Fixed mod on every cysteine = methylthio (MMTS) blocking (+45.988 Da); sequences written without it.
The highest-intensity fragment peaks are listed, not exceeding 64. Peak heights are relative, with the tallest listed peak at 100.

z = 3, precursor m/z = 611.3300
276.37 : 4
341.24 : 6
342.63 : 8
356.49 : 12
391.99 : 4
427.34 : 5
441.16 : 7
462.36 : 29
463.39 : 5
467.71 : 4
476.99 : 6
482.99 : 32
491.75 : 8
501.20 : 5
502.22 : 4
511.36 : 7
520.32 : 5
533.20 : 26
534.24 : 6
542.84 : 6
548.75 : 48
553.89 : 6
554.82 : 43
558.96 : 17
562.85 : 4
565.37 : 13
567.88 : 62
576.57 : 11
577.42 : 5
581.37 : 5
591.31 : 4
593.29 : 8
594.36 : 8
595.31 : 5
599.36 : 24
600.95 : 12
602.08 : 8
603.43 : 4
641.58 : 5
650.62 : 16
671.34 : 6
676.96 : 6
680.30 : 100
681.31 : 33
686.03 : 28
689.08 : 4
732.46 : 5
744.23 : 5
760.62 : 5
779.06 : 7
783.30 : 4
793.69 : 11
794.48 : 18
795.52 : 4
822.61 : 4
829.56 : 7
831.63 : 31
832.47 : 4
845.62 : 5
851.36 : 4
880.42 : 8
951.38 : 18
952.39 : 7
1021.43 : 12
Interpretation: GLPTSTNPIASIFAWTR (0.99)
Mods: none
Molecular formula: C84H130N22O24
Calculated mass: 1830.9628 Da
Cleavages seen: 8 of 16
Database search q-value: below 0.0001
Protein match: Isocitrate dehydrogenase [NADP] (BEMITA_LOCUS7222, A0A9P0F4Z7)
Species: Bemisia tabaci
Measured neutral mass: 1830.968 Da
Order not fixed by the main ion series: G1-L2, P3-T4, S5-N7, P8-I9, S11-I12, W15-R17
Labelled peaks: 462.36 y3, 533.20 y4, 680.30 y5, 880.42 y7, 951.38 y8, 581.37 y10++, 732.46 y13++, 831.63 y15++, 671.34 b7, 576.57 b12++, 650.62 b13++, 686.03 b14++, 1021.43 b11-H2O, 567.88 b12-H2O++, 463.39 y3 13C, 534.24 y4 13C, 681.31 y5 13C

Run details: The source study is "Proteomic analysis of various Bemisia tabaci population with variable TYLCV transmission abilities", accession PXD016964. Organism(s): Bemisia tabaci. Experimental condition: material: whole adult insects; medium: cotton seedlings. Protease for the digest: trypsin. MS/MS acquired on LTQ Orbitrap Velos. Low-resolution MS/MS; allow 0.5 m/z on fragment masses.